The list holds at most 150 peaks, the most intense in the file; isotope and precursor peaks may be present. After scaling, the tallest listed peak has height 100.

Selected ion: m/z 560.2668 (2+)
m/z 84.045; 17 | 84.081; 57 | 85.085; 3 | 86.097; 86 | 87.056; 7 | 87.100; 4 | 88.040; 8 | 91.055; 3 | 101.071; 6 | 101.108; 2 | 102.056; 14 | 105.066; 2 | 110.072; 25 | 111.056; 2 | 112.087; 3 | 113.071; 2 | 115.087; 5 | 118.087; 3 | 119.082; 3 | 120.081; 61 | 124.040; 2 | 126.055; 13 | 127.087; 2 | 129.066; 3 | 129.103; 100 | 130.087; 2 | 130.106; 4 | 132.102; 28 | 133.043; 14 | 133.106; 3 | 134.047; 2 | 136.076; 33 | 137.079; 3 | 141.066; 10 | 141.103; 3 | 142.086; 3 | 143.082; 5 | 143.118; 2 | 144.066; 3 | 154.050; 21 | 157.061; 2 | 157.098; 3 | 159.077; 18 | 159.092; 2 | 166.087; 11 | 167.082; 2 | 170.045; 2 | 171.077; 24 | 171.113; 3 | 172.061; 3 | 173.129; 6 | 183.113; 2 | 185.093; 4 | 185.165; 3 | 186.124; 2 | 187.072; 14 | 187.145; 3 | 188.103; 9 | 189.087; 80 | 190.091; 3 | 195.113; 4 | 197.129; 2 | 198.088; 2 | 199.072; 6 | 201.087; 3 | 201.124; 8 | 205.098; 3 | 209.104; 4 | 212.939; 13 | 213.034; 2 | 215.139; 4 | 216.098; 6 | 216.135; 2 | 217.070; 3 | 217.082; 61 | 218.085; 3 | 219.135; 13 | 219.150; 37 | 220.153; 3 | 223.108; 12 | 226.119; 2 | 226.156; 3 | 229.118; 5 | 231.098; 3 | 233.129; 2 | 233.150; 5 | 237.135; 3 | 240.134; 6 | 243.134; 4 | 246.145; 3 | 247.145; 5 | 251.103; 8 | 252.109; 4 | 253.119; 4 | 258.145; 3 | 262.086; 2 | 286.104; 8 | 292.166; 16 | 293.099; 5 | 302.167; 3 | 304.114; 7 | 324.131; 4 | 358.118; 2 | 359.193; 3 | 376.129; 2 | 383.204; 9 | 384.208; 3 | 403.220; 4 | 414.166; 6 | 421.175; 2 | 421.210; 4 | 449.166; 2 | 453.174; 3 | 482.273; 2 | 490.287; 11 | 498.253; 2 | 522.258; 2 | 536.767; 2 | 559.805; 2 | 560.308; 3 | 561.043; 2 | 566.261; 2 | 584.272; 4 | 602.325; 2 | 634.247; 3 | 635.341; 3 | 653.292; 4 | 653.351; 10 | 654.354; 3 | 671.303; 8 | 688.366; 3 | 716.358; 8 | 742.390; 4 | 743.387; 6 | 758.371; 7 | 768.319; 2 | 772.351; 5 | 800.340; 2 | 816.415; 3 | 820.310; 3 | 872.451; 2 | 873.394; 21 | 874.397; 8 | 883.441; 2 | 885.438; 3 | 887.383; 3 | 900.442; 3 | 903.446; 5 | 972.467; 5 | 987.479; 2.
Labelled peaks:
  132.102 y1
  233.150 y2
  490.287 y4
  653.351 y5
  816.415 y6
  903.446 y7
  217.082 b2
  304.114 b3
  887.383 b7
  215.139 y2-H2O
  237.135 y4-NH3++
  635.341 y5-H2O
  885.438 y7-H2O
  199.072 b2-H2O
  286.104 b3-H2O
  449.166 b4-H2O
  189.087 a2
  359.193 internal-KET
  414.166 internal-SYY
  421.210 internal-YKE
  522.258 internal-YKET
  584.272 internal-YYKE
  84.045 imm. E-H2O
  84.081 imm. K-NH3
  86.097 imm. L/I
  101.108 imm. K
  102.056 imm. E
  136.076 imm. Y
  85.085 imm. K-NH3 M+1
  87.100 imm. L/I M+1
  133.106 y1 M+1
  137.079 imm. Y M+1
  190.091 a2 M+1
  218.085 b2 M+1
  654.354 y5 M+1
Shortlist:
1. SESYYKETL [99%]
Calculated mass: 1118.5132 Da
Precursor mass error: +5.2 ppm
Explained intensity: 39%
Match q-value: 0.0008
Protein's organism: Homo sapiens
Neutral mass: 1118.519 Da
Residues the ladder does not order: S1-E2, K6-E7

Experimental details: The sample was sourced from Homo sapiens. Experimental condition: strain: HAP1; material: cultured cells; extract: HLA class I immunopeptides (W6/32 immunoprecipitation). The peptides under study were measured in the absence of a protease digestion step. The instrument in this experiment was Q Exactive HF; ions were fragmented by HCD.